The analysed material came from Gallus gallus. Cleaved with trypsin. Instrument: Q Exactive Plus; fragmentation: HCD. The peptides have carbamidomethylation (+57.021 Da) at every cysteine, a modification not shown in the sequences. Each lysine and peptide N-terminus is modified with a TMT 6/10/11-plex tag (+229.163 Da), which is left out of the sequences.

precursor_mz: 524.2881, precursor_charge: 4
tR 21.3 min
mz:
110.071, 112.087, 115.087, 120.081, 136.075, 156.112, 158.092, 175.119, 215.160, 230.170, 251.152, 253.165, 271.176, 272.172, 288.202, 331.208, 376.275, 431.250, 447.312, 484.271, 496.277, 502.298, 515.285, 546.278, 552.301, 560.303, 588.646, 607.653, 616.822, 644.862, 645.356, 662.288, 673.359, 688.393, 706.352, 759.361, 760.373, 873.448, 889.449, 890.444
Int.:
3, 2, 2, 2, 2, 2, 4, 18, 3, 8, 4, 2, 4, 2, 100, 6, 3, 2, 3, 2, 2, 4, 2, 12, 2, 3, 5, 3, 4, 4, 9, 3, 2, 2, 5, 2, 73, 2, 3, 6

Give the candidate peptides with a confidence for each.
1. RDFTLEQLRPYDGVR [very high, 99%]

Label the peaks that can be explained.
175.12 [y1], 331.21 [y3], 706.35 [y6], 552.30 [y9 2+], 616.82 [y10 2+], 673.36 [y11 2+], 251.15 [b2 2+], 496.28 [b6 2+], 560.30 [b7 2+], 588.65 [b12 3+], 607.65 [b13 3+], 158.09 [y1-NH3], 484.27 [b2-NH3], 112.09 [imm. R-NH3], 120.08 [imm. F], 136.08 [imm. Y], 230.17 [intact tag]

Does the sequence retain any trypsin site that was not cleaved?
The missed-cleavage count is 1, with no cut after R1.

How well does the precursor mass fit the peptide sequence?
Compared with the calculated m/z (524.2878), the error amounts to +0.6 ppm.

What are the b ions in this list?
b2, b6, b7, b12 and b13.